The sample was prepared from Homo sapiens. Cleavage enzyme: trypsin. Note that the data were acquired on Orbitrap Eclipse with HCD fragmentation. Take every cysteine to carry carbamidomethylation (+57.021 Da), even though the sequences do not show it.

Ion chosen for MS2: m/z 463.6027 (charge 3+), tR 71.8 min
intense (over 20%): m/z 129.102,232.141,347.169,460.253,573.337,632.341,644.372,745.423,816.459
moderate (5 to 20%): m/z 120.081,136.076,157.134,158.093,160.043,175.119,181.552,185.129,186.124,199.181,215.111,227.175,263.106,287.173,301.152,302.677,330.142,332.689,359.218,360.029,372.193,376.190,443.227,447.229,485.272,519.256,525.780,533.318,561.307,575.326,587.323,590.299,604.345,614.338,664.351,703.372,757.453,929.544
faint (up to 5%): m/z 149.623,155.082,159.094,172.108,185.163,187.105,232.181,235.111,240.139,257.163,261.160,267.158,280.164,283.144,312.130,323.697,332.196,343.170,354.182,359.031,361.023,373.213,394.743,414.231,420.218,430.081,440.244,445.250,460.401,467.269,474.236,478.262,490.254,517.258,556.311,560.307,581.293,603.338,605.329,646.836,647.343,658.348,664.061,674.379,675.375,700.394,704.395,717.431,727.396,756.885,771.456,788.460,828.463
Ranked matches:
  GKDFLALALLDGR (confidence 98%)
Modified residues: none; Chemical formula: C63H105N17O18; Error: +2.8 ppm; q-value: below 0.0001; Protein match: Agrin (AGRN, O00468); Location: 1417-1429; Protein's organism: Homo sapiens; Stretches of unproven order: G1-K2, F4-L5
Matched peaks: imm. F = 120.081, internal LA-CO = 157.134, y_1-NH3 = 158.093, y_1 = 175.119, internal LA = 185.129, b_2 = 186.124, internal LL-CO = 199.181, y_2-NH3 = 215.111, internal LL = 227.175, y_2 = 232.141, internal FL = 261.160, internal DF = 263.106, b_3-H2O = 283.144, y_5^2+ = 287.173, b_3 = 301.152, y_3-NH3 = 330.142, internal FLA = 332.196, y_3 = 347.169, b_7^2+ = 373.213, internal DFL = 376.190, y_4-NH3 = 443.227, y_4 = 460.253, y_5-NH3 = 556.311, b_5 = 561.307, y_5 = 573.337, a_6 = 604.345, b_6-H2O = 614.338, b_6 = 632.341, y_6 = 644.372, a_7 = 717.431, b_7 = 745.423, y_7 = 757.453, b_8 = 816.459, b_9 = 929.544